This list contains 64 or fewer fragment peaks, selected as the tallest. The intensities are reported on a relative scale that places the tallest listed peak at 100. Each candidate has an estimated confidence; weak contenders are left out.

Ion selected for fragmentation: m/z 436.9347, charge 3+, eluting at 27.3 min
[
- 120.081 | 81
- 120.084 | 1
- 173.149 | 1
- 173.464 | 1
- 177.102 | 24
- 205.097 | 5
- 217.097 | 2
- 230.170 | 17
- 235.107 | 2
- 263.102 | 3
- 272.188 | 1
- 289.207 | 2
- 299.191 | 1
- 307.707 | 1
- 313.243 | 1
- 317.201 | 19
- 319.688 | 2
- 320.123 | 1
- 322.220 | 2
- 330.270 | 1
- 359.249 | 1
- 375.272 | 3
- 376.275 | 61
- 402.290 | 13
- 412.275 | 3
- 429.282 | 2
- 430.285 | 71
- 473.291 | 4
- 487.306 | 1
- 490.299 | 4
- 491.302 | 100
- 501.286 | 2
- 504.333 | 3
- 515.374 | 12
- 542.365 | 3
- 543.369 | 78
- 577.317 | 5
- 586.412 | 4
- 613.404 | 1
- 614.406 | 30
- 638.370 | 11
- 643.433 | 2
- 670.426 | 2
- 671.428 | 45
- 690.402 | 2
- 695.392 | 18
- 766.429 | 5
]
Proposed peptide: (tmt)-SLLAGFDK(tmt) [near certain]
Calculated mass: 1307.7855 Da; Precursor error: -2.5 ppm; Intensity explained: 94%; Species: Chaetomium thermophilum
Peak labels:
ion	m/z
Imm-F	120.081
GF-CO internal	177.102
GF internal	205.097
whole tag	230.170
FD-CO internal	235.107
FD internal	263.102
a1	289.207
b1	317.201
y3++	319.688
GFD internal	320.123
y1-NH3	359.249
y1	376.275
a2	402.290
b2-H2O	412.275
b2	430.285
y2-H2O	473.291
y2	491.302
a3	515.374
b3	543.369
a4	586.412
b4	614.406
y3	638.370
a5	643.433
b5	671.428
y4	695.392
y5	766.429

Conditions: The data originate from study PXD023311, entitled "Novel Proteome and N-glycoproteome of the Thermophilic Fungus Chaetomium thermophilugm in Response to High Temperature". Species sampled: Thermochaetoides thermophila. Sample details: strain: CGMCC 3.17990; material: mycelium; medium: CCM medium; time: 3 days growth; temperature: 30, 50 and 55 °C mixed in one TMT set; fraction: 17. The enzyme used for digestion was trypsin. The mass spectrometer used was Q Exactive Plus, with HCD as the fragmentation method.